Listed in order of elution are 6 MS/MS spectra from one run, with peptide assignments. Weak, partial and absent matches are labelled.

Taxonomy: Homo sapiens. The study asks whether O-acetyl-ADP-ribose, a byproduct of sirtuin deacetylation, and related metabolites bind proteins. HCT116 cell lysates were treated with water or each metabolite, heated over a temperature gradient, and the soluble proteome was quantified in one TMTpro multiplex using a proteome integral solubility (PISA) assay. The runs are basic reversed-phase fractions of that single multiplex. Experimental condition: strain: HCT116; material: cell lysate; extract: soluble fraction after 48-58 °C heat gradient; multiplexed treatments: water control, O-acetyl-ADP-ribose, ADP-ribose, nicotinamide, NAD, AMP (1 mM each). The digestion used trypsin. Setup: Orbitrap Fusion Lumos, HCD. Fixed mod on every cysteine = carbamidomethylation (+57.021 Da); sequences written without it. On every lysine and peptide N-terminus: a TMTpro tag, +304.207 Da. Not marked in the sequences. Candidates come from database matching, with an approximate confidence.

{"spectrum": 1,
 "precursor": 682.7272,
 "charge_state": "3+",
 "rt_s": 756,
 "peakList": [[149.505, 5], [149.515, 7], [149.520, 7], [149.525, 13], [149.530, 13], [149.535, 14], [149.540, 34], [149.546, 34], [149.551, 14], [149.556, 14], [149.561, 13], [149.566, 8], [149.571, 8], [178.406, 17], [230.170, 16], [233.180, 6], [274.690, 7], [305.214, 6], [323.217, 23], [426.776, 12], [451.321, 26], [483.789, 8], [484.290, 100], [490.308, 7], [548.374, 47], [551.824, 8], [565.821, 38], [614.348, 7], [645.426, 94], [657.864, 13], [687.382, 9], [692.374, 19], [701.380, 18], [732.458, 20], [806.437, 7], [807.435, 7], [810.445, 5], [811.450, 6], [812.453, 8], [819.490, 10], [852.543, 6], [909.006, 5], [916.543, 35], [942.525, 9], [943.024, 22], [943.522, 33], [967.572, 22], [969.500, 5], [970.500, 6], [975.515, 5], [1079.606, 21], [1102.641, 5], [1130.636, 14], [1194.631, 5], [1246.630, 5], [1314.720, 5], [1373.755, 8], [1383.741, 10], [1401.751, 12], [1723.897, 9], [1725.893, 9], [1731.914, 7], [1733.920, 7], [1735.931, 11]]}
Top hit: KDDYPSSPPK 99%
Calculated monoisotopic mass: 2045.1615 Da
Protein match: SUMO-conjugating enzyme UBC9 (UBE2I, P63279)
Location: 65-74
Peptide ends: one end was not made by the enzyme
Stretches of unproven order: K1-D2
Fragment assignments: 451.321 y1 | 548.374 y2 | 274.690 y2 2+ | 645.426 y3 | 323.217 y3 2+ | 732.458 y4 | 819.490 y5 | 916.543 y6 | 1079.606 y7 | 1194.631 y8 | 852.543 b2 | 426.776 b2 2+ | 967.572 b3 | 484.290 b3 2+ | 1130.636 b4 | 565.821 b4 2+ | 614.348 b5 2+ | 1314.720 b6 | 657.864 b6 2+ | 1401.751 b7 | 701.380 b7 2+ | 1383.741 b7-H2O | 692.374 b7-H2O 2+ | 1102.641 a4 | 1373.755 a7 | 305.214 whole tag

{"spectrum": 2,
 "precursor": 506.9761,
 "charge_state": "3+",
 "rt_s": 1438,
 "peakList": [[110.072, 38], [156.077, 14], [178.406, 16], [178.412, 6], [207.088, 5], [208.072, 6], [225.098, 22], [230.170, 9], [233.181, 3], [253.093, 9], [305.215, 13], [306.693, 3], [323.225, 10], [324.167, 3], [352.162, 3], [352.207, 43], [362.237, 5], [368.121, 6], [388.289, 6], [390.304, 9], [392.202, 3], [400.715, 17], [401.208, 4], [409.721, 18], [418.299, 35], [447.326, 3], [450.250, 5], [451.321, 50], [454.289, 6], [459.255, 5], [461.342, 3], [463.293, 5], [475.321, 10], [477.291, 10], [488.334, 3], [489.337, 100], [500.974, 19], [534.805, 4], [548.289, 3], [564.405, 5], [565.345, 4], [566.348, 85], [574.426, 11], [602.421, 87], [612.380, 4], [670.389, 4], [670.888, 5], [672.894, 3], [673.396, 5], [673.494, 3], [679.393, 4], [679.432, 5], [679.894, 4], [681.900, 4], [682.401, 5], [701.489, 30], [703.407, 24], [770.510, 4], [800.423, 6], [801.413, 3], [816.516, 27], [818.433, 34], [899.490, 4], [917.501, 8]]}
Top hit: IAIVN[+0.9840]HDK 99%
Calculated monoisotopic mass: 1517.9063 Da
Protein match: ATP-binding cassette sub-family E member 1 (ABCE1, P61221)
Location: 8-15
Stretches of unproven order: none
Fragment assignments: 451.321 y1 | 566.348 y2 | 703.407 y3 | 352.207 y3 2+ | 818.433 y4 | 409.721 y4 2+ | 917.501 y5 | 459.255 y5 2+ | 418.299 b1 | 489.337 b2 | 602.421 b3 | 701.489 b4 | 816.516 b5 | 477.291 b6 2+ | 534.805 b7 2+ | 800.423 y4-H2O | 801.413 y4-NH3 | 400.715 y4-H2O 2+ | 401.208 y4-NH3 2+ | 899.490 y5-H2O | 450.250 y5-H2O 2+ | 390.304 a1 | 461.342 a2 | 574.426 a3 | 673.494 a4 | 500.974 p-H2O 3+ | 225.098 internal N[+0.9840]H-CO | 253.093 internal N[+0.9840]H | 352.162 internal VN[+0.9840]H | 368.121 internal N[+0.9840]HD | 110.072 imm(H) | 305.215 whole tag

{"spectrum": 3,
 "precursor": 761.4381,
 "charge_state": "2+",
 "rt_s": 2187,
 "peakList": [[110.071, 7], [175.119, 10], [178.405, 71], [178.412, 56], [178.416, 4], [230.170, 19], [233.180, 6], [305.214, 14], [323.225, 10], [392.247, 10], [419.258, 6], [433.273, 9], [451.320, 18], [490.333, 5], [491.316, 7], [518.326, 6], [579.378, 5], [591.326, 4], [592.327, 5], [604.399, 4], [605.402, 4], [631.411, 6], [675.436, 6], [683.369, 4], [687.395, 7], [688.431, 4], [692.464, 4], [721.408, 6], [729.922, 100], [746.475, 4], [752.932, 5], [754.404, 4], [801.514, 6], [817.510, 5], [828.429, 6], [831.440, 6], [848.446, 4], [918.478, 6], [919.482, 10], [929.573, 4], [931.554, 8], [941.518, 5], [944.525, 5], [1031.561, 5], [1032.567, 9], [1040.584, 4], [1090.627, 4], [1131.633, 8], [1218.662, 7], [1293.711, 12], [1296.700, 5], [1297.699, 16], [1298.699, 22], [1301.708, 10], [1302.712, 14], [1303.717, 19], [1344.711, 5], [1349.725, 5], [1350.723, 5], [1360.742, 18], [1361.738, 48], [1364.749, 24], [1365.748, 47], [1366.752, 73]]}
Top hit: SVLAAANPVYGR 90%
Calculated monoisotopic mass: 1520.8636 Da
Protein match: DNA replication licensing factor MCM3 (MCM3, P25205)
Location: 447-458
Peptide ends: one end was not made by the enzyme
Stretches of unproven order: P8-G11
Fragment assignments: 175.119 y1 | 591.326 y5 | 918.478 y9 | 1031.561 y10 | 392.247 b1 | 491.316 b2 | 604.399 b3 | 675.436 b4 | 746.475 b5 | 817.510 b6 | 931.554 b7 | 752.932 p-NH3 2+ | 305.214 whole tag

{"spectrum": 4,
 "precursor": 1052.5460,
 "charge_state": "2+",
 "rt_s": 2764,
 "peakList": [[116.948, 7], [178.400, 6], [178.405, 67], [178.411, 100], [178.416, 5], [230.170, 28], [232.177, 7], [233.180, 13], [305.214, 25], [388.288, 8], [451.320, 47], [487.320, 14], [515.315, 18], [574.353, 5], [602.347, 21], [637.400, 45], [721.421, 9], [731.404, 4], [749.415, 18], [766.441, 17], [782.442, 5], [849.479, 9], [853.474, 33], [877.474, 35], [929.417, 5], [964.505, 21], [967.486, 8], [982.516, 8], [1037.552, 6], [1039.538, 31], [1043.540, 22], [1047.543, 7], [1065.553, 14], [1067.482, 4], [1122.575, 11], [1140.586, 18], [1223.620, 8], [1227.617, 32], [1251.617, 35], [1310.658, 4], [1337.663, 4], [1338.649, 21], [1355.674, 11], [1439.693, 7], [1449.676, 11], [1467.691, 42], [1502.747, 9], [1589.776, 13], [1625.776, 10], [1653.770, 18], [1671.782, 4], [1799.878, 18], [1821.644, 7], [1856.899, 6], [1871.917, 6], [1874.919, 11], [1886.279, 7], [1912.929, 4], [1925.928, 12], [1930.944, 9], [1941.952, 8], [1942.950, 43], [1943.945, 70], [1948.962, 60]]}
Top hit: E[-18.0106]VSFQSTGESEWK 85%
Calculated monoisotopic mass: 2103.0770 Da
Protein match: Complement component 1 Q subcomponent-binding protein, mitochondrial (C1QBP, Q07021)
Location: 208-220
Stretches of unproven order: E1-V2
Fragment assignments: 451.320 y1 | 637.400 y2 | 766.441 y3 | 853.474 y4 | 982.516 y5 | 1039.538 y6 | 1140.586 y7 | 1227.617 y8 | 1355.674 y9 | 1502.747 y10 | 1589.776 y11 | 515.315 b2 | 602.347 b3 | 749.415 b4 | 877.474 b5 | 964.505 b6 | 1065.553 b7 | 1122.575 b8 | 1251.617 b9 | 1338.649 b10 | 1467.691 b11 | 1653.770 b12 | 1337.663 y9-H2O | 731.404 b4-H2O | 1047.543 b7-H2O | 1449.676 b11-H2O | 487.320 a2 | 574.353 a3 | 721.421 a4 | 849.479 a5 | 1037.552 a7 | 1223.620 a9 | 1310.658 a10 | 1439.693 a11 | 1625.776 a12 | 1043.540 p-H2O 2+ | 305.214 whole tag

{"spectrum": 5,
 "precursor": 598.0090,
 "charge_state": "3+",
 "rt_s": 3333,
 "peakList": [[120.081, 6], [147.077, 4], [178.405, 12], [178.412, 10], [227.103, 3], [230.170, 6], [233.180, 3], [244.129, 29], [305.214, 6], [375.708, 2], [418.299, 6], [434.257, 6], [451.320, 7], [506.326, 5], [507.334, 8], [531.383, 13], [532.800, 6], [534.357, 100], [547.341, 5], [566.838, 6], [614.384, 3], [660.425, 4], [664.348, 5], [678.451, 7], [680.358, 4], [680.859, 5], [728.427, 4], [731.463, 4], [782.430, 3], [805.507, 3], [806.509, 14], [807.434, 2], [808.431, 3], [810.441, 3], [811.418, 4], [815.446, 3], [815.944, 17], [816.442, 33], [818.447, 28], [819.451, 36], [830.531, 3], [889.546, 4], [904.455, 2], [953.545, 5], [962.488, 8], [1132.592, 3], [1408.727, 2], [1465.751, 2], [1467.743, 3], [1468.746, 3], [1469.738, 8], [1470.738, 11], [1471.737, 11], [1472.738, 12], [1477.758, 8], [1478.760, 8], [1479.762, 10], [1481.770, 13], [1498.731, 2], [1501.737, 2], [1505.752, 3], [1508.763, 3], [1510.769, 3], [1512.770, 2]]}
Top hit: ELLAVPDNYK, carrying a sodium ion in place of a proton (+21.982 Da) at an undetermined site 40%
Fragment assignments: 451.320 y1 | 614.384 y2 | 728.427 y3 | 962.488 y5 | 1132.592 y7 | 434.257 b1 | 547.341 b2 | 660.425 b3 | 731.463 b4 | 830.531 b5 | 305.214 whole tag

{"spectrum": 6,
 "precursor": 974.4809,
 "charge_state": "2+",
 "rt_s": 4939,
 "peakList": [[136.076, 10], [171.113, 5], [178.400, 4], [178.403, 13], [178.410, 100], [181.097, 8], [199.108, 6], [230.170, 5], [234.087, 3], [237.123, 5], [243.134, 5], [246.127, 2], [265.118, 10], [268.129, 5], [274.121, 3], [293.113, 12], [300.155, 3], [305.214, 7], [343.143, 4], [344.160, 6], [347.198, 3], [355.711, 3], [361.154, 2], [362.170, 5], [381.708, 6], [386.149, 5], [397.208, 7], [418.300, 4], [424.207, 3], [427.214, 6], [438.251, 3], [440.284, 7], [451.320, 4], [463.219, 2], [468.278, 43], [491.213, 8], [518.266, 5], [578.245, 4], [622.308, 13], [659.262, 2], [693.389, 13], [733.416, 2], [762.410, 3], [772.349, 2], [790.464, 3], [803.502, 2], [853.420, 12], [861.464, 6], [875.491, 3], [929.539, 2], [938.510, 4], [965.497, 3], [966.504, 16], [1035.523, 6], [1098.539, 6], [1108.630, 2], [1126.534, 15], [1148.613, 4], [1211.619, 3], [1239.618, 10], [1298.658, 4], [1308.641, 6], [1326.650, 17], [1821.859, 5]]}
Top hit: YPQCLCLSPTYEL 99%
Calculated monoisotopic mass: 1946.9443 Da
Peptide ends: one end was not made by the enzyme
Stretches of unproven order: P2-Q3, P9-T10, Y11-L13
Fragment assignments: 424.207 y3 | 622.308 y5 | 468.278 b1 | 693.389 b3 | 853.420 b4 | 966.504 b5 | 1126.534 b6 | 1239.618 b7 | 1326.650 b8 | 243.134 y2-H2O | 1308.641 b8-H2O | 440.284 a1 | 938.510 a5 | 1098.539 a6 | 1211.619 a7 | 1298.658 a8 | 343.143 internal CLS-H2O | 344.160 internal PTY-H2O | 361.154 internal CLS | 362.170 internal PTY | 386.149 internal PQC | 491.213 internal PTYE | 659.262 internal PQCLC | 772.349 internal PQCLCL | 136.076 imm(Y) | 305.214 whole tag